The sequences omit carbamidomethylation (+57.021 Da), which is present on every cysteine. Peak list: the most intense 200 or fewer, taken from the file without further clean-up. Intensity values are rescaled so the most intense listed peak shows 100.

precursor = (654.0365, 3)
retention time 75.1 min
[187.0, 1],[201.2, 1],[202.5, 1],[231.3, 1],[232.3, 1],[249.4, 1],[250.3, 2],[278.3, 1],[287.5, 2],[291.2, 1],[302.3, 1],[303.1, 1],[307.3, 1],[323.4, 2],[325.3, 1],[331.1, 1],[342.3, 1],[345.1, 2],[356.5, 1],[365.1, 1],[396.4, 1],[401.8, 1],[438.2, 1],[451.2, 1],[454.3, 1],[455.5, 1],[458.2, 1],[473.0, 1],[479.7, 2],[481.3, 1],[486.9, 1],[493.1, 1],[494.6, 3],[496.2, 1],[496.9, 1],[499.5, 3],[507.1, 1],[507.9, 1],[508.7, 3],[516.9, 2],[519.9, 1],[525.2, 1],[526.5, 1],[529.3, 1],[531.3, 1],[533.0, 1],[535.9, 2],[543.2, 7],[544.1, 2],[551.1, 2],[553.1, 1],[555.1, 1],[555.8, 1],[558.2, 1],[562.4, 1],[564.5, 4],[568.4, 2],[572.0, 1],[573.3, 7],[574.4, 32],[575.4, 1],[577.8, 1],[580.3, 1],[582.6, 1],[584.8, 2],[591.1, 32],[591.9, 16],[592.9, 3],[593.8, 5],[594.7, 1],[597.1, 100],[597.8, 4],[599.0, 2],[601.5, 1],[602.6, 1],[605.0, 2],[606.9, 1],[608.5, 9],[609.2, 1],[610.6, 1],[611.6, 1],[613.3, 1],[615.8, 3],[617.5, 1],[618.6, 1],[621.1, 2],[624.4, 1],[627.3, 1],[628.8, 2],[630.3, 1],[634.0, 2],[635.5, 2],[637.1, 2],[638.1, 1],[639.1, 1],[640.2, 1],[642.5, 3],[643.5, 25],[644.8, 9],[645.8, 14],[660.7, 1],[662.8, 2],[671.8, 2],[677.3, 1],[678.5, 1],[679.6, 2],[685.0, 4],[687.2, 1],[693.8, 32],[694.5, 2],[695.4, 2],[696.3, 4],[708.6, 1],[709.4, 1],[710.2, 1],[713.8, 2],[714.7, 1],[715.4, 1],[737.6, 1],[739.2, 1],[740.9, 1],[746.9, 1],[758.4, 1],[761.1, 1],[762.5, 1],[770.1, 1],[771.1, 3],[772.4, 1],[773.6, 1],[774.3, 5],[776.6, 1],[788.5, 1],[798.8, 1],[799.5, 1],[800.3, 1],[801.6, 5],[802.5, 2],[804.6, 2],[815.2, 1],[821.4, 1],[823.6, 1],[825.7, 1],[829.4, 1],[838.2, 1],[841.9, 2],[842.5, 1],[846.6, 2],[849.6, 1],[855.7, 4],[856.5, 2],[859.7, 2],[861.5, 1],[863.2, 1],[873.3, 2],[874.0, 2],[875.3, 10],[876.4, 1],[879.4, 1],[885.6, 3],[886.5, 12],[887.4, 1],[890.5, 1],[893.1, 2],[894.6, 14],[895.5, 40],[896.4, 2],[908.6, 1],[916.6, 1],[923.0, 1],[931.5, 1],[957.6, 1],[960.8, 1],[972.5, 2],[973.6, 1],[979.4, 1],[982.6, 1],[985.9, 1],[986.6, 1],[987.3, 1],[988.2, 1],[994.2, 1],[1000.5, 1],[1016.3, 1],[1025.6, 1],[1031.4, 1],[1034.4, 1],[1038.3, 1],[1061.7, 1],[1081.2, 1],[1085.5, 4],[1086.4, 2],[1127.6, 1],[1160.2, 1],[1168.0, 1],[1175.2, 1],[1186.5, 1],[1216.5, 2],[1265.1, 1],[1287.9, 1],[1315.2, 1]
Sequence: VAPDEHPILLTEAPLNPK[Label:13C(6)] (prob. 0.99)
Modified residues: a heavy SILAC label on K18 | Theoretical neutral mass: 1959.0773 Da | Mass error: +5.3 ppm | Explained intensity: 43% | Bond coverage: 6 of 17 | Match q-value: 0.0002 | Protein match: Beta-actin-like protein 2 (Actbl2, Q8BFZ3) | Protein's organism: Mus musculus
Assignments: 597.1 = y16^3; 895.5 = y16^2; 574.4 = y5; 693.8 = b13^2; 886.5 = y16-18^2; 875.3 = y8; 543.2 = b10^2; 774.3 = y7; 593.8 = b11^2; 1085.5 = b10; 494.6 = y9^2; 972.5 = b9; 323.4 = y6^2; 1086.4 = b10 13C; 973.6 = b9 13C; 575.4 = y5 13C; 876.4 = y8 13C

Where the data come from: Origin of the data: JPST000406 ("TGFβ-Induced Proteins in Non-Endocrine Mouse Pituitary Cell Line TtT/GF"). Sample source (organism): Mus musculus. Sample details: strain: TtT/GF; material: cultured cells; silac mix: vehicle (light) and SB431542 TGFβ receptor I inhibitor (heavy); fraction: fraction 4. Protein cleavage by trypsin. Instrument used: LTQ Orbitrap. Fragments were measured at unit resolution, so match them within 0.5 m/z.